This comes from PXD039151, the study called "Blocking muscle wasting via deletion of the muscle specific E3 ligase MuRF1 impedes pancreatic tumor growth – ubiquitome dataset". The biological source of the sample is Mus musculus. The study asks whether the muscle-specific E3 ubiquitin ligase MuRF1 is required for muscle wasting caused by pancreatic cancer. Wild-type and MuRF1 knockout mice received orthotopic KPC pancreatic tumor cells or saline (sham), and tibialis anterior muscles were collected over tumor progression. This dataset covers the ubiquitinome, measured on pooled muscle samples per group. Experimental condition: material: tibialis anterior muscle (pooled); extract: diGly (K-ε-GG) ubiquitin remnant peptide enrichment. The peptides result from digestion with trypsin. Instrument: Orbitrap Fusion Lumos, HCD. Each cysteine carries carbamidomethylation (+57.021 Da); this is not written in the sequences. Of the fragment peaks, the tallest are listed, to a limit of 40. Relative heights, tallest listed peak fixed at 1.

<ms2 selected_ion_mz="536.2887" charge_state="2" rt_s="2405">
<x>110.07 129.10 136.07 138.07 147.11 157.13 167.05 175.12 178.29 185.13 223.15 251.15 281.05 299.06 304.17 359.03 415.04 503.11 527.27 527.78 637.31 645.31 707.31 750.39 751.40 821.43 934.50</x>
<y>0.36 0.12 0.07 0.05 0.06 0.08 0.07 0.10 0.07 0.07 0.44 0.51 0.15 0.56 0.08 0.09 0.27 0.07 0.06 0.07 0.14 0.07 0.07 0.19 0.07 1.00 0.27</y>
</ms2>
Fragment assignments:
y1 +R	175.12
y5	637.31
y7 +AL	821.43
y8 +L	934.50
b2 +HL	251.15
b7	750.39
b3-H2O	304.17
a2	223.15
p-NH3++	527.78
internal LA-CO	157.13
internal LA	185.13
imm(H)	110.07
Peptide candidates:
1. HLALSNNFR: 0.99
Modified residues: none
Molecular formula: C47H74N16O13
Share of listed intensity explained: 64%
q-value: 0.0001
Organism: Mus musculus
Residues whose order the peaks leave open: A3-L4, S5-N7